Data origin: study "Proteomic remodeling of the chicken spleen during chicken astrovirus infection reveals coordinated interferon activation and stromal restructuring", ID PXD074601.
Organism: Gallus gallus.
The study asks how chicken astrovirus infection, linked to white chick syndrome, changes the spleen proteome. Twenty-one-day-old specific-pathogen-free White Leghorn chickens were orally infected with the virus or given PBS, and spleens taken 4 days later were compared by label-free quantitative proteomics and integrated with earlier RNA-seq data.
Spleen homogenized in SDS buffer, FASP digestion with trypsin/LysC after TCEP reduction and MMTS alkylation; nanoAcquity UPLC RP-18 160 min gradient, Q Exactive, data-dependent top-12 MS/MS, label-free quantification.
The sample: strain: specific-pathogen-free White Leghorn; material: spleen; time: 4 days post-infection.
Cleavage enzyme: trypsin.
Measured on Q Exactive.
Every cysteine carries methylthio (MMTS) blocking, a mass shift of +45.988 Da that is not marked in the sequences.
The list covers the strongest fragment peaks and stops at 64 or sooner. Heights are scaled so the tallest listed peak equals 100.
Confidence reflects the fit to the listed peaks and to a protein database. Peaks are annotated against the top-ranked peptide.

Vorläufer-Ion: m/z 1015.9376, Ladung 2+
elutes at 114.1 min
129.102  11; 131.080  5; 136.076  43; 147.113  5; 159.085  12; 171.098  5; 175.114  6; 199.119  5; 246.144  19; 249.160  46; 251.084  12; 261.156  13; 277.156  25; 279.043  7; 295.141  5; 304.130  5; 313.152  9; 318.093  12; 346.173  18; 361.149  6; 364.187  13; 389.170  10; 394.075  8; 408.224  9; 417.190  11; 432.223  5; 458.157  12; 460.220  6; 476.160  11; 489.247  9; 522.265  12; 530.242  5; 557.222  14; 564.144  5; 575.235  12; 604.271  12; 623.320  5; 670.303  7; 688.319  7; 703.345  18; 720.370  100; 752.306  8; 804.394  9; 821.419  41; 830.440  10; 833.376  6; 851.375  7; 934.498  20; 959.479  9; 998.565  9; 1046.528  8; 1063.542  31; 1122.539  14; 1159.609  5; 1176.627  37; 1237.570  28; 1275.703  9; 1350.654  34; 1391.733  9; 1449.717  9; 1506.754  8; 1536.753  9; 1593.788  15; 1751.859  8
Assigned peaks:
y4: 489.247
y5: 604.271
y7: 830.440
y8: 959.479
y9: 1122.539
y10: 1237.570
y11: 1350.654
y12: 1449.717
y13: 1536.753
b2: 279.043
b3: 394.075
b5-H2O: 564.144
imm Y: 136.076
Putative peptide: CEDTSVIDYELIDQDAR (confidence 99%)
Modified residues: only the fixed ones; Molecular formula: C83H131N21O34S2; Theoretical neutral mass: 2029.8609 Da; Matched intensity: 22%; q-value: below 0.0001